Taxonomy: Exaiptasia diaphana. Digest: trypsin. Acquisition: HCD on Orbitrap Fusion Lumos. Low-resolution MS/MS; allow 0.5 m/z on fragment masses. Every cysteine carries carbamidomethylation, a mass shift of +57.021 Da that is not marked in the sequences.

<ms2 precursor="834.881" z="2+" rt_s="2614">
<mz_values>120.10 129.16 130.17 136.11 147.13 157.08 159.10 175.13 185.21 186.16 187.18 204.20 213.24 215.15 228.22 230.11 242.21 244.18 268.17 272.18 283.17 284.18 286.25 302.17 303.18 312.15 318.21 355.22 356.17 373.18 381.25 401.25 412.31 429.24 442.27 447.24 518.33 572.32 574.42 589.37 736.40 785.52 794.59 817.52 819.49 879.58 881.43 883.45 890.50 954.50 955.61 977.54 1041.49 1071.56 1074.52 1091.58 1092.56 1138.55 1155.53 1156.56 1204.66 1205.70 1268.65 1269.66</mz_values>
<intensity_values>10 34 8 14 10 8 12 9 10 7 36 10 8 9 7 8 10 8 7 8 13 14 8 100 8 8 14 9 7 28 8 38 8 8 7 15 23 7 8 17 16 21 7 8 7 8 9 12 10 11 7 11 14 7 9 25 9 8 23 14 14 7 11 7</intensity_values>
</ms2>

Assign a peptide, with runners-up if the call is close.
DADVINSAM[Oxidation]FAAENGK
Confidence: 0.99

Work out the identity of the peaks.
147.13: y1 +K, 204.20: y2 +G, 318.21: y3 +N, 447.24: y4 +E, 518.33: y5 +A, 589.37: y6 +A, 736.40: y7 +F, 883.45: y8 +M[Oxidation], 442.27: y8(2+), 954.50: y9 +A, 1041.49: y10 +S, 1155.53: y11 +N, 1268.65: y12 +I, 187.18: b2 +DA, 302.17: b3 +D, 401.25: b4 +V, 129.16: y1-18, 429.24: y4-18, 572.32: y6-17, 1138.55: y11-17, 284.18: b3-18, 1204.66: b12-18, 159.10: a2, 373.18: a4, 120.10: immonium F, 955.61: y9 isotope, 1156.56: y11 isotope, 1269.66: y12 isotope

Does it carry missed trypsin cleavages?
Zero missed sites.